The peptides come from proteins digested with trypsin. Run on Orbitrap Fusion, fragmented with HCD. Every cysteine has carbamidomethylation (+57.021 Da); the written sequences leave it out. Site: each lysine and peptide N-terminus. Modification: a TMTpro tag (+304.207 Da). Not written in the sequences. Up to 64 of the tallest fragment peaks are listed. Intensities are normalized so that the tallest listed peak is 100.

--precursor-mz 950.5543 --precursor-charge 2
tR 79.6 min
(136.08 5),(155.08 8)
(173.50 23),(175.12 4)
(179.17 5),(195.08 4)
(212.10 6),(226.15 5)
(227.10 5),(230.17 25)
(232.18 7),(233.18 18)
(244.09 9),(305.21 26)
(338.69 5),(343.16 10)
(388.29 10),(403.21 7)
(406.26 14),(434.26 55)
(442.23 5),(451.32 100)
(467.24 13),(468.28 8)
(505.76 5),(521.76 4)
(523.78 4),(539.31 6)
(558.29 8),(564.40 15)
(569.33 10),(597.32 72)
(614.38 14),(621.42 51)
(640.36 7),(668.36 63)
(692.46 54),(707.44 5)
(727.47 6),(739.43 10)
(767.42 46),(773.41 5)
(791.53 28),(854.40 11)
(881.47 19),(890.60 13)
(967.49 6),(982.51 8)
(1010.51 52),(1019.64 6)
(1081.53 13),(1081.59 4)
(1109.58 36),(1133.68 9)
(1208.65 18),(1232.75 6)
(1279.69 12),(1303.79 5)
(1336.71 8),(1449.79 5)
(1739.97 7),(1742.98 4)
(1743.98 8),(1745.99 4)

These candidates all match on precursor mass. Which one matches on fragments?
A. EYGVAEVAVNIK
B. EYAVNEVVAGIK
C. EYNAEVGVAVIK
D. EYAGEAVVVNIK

Pick B, EYAVNEVVAGIK.

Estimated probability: 99%
Identified fragments: imm(Y) 136.08; internal NE 244.09; whole tag 305.21; internal VNE 343.16; a1 406.26; b1 434.26; internal VNEV 442.23; y1 451.32; y2 564.40; a2 569.33; b2 597.32; y3 621.42; a3 640.36; b3 668.36; y4 692.46; a4 739.43; b4 767.42; y5 791.53; b5 881.47; y6 890.60; a6 982.51; b6 1010.51; y7 1019.64; a7 1081.59; b7 1109.58; y8 1133.68; b8 1208.65; y9 1232.75; b9 1279.69; y10 1303.79; b10 1336.71; b11 1449.79